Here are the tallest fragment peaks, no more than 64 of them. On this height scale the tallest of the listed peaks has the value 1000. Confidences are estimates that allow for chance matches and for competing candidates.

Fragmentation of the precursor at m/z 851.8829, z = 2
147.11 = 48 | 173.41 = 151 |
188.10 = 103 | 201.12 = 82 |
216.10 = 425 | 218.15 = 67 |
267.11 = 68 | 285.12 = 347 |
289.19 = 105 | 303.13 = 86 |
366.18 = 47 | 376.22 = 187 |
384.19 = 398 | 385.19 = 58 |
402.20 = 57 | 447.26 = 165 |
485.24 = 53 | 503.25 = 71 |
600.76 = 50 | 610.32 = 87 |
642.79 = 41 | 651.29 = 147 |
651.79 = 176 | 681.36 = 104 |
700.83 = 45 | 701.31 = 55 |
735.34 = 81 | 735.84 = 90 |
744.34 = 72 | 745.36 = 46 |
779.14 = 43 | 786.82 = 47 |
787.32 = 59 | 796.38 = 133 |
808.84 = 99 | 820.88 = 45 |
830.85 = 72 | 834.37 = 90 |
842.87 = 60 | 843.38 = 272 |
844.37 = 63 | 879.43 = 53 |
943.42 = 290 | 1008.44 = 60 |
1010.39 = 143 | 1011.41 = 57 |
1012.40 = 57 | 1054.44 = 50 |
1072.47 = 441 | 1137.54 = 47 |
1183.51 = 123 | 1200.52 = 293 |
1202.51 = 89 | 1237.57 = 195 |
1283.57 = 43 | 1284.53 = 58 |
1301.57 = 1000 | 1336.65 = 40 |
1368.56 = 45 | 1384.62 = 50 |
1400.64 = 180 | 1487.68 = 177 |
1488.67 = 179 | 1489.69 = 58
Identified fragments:
y1: 147.11
y2: 218.15
y3: 289.19
y4: 376.22
y5: 447.26
y6: 610.32
y7: 681.36
y8: 796.38
y9: 943.42
y10: 1072.47
y11: 1200.52
y11 2+: 600.76
y12: 1301.57
y12 2+: 651.29
y13: 1400.64
y14: 1487.68
y14 2+: 744.34
b2: 216.10
b3: 303.13
b4: 402.20
b5: 503.25
y2-NH3: 201.12
y10-H2O: 1054.44
y12-CH4SO: 1237.57
y12-H2O: 1283.57
y12-NH3: 1284.53
y13-CH4SO: 1336.65
y14-H2O 2+: 735.34
b3-H2O: 285.12
b4-H2O: 384.19
b5-H2O: 485.24
a2: 188.10
parent-H2O 2+: 842.87
parent-NH3 2+: 843.38
y12 2+ 13C: 651.79
y14-H2O 2+ 13C: 735.84
Best candidate: NTSVTQEM[Oxidation]DAYASAAK
Confidence in the match: 99%
Also possible: none found
Modified residues: oxidation on M8
Molecular formula: C69H111N19O29S
Calculated mass: 1701.7516 Da
Mass error: -0.2 ppm
From protein: Periplasmic oligopeptide-binding protein (oppA, A0A0D8FXN5)
Location: 473-488
Species: Ferrimicrobium acidiphilum

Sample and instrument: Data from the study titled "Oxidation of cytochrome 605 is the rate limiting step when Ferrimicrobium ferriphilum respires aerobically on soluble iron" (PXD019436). Biological source: Ferrimicrobium acidiphilum DSM 19497. Sample conditions: strain: DSM 19497; material: cells. Proteolysis was carried out with trypsin. Data were collected with HCD fragmentation on Orbitrap Fusion.